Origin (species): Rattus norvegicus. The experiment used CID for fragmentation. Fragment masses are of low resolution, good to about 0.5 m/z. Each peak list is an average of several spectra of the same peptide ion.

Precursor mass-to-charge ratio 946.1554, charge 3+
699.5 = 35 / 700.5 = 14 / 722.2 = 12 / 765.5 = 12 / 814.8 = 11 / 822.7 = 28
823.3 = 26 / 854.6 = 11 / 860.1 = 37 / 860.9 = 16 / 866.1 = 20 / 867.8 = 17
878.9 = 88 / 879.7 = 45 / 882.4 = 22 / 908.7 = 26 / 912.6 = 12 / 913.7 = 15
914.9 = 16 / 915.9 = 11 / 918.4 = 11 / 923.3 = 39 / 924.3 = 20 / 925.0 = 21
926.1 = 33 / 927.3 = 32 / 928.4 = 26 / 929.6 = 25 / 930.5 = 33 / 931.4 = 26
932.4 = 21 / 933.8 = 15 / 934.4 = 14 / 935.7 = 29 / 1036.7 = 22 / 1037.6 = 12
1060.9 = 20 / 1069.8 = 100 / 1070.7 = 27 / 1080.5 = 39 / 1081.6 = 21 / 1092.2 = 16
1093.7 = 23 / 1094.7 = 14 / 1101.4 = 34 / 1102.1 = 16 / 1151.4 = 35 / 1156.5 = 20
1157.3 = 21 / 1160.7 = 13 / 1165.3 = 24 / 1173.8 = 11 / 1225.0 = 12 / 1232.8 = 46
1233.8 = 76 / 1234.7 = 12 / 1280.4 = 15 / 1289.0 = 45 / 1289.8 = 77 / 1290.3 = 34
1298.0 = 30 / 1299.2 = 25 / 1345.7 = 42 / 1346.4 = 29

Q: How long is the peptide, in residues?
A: It has 23 residues.

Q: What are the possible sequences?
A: IKEHQESLDVTNPRDFIDYYLIK
Certainty: 99%
Runners-up: none found

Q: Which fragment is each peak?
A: 1069.8 is b18(2+); 878.9 is y14(2+); 1233.8 is y20(2+); 1232.8 is b20(2+); 1289.0 is b21(2+); 1345.7 is y10; 1080.5 is b9; 1151.4 is b19(2+); 699.5 is y5; 1101.4 is y18(2+); 1165.3 is y19(2+); 1036.7 is y17(2+); 1081.6 is b9+i; 700.5 is y5+i; 722.2 is y11(2+); 765.5 is b6

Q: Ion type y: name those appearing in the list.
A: y5, y10, y11, y14, y17, y18, y19 and y20.